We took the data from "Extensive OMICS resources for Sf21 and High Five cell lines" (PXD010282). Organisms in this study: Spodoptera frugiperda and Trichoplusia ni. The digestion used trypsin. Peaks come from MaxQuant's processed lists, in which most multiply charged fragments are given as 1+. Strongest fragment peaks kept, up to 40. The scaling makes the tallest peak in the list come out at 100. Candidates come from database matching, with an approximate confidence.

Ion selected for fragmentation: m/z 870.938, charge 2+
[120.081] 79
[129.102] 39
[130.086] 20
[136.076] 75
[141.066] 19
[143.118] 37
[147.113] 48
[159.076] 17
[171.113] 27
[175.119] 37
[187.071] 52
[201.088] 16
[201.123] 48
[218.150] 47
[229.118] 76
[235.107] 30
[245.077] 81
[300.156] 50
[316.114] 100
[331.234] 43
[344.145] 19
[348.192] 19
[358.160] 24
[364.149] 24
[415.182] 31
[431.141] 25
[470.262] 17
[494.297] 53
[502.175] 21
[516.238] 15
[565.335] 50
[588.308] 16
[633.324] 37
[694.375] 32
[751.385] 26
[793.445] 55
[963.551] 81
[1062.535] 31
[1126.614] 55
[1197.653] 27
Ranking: {"ADIDEAYGIVEAYLAK": 0.99}
Formula: C79H121N17O27; Calculated mass: 1739.8618 Da; Matched intensity: 80%; Neutral mass: 1739.861 Da; Residues whose order the peaks leave open: A1-D2, G8-I9
Peak assignments:
129.102,y1-H2O+
130.086,y1-NH3+
136.076,Y immonium
143.118,int. GI-CO
147.113,y1+
159.076,a2+
171.113,int. GI
187.071,b2+
201.088,int. EA
201.123,y2-NH3+
218.150,y2+
229.118,int. DI
235.107,int. AY
245.077,int. DE
300.156,b3+
316.114,int. DEA
331.234,y3+
344.145,int. DID
348.192,int. AYL
358.160,int. IDE
364.149,int. EAY
415.182,b4+
494.297,y4+
565.335,y5+
694.375,y6+
793.445,y7+
963.551,y9+
1126.614,y10+
1197.653,y11+